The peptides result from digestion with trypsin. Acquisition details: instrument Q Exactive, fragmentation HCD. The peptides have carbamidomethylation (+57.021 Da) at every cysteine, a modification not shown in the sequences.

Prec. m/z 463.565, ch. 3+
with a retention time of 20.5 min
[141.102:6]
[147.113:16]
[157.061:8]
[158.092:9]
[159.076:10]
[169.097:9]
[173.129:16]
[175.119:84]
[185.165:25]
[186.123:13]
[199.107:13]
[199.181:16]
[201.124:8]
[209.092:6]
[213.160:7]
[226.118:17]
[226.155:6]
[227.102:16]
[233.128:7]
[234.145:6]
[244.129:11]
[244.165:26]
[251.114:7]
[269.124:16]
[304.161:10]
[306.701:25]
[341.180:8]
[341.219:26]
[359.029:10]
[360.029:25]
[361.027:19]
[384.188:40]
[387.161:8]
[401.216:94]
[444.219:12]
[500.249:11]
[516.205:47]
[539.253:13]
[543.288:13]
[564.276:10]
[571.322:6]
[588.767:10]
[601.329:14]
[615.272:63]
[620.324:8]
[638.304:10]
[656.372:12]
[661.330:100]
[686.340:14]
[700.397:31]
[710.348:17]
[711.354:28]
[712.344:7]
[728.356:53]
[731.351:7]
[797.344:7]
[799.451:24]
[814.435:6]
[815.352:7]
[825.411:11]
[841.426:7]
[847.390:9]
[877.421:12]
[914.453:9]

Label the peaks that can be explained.
y1 +R: 175.119
y2 +E: 304.161
y3 +P: 401.216
y4 +Y: 564.276
y5 +P: 661.330
y9++: 588.767
y10++ +V: 638.304
b2 +IV: 213.160
b6: 728.356
b7 +P: 825.411
y1-NH3: 158.092
y3-NH3: 384.188
b6-H2O: 710.348
a2: 185.165
int. PE-CO: 199.107
int. PE-H2O: 209.092
int. PE: 227.102
int. RDD: 387.161
int. VERD: 500.249
int. ERDD: 516.205

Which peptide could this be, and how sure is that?
IVERDDPYPER [0.99]